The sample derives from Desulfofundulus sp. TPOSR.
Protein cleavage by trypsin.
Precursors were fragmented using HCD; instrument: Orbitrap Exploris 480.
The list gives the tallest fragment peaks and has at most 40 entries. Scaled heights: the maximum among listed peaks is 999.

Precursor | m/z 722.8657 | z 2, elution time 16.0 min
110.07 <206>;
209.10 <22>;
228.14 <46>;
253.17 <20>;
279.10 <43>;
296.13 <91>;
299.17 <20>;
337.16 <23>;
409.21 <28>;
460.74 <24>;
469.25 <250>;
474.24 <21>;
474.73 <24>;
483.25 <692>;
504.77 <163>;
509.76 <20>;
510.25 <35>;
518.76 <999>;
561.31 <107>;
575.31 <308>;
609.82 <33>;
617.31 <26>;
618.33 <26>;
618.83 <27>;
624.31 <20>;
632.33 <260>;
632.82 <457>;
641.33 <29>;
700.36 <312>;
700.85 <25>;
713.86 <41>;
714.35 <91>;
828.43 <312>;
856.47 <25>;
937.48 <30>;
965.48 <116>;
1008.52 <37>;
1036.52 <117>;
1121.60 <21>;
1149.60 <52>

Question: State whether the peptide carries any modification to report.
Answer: Negative.

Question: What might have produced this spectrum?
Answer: IREVSDQHAINY, probability 99%

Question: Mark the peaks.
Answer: 518.76 -> b9²⁺; 483.25 -> b8²⁺; 700.36 -> b6; 828.43 -> b7; 575.31 -> b10²⁺; 632.33 -> b11²⁺; 110.07 -> Imm-H; 1036.52 -> b9; 965.48 -> b8; 296.13 -> y2; 714.35 -> prec-NH3²⁺; 1149.60 -> b10; 228.14 -> int IN; 279.10 -> y2-NH3; 713.86 -> prec-H2O²⁺; 1008.52 -> a9; 510.25 -> b9-NH3²⁺; 937.48 -> a8; 409.21 -> y3; 617.31 -> y5; 474.73 -> b8-NH3²⁺; 337.16 -> int QHA; 209.10 -> int HA; 1121.60 -> a10; 474.24 -> b8-H2O²⁺; 253.17 -> b2-NH3; 299.17 -> int AIN; 509.76 -> b9-H2O²⁺

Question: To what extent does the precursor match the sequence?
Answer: Calculated m/z: 722.8626; error: +4.3 ppm.

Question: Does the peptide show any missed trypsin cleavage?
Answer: Number missed: 1, directly after R2.

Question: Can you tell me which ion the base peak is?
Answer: The ion observed at m/z 518.76 is b9²⁺. It represents the first 9 residues (IREVSDQHA), charge 2+.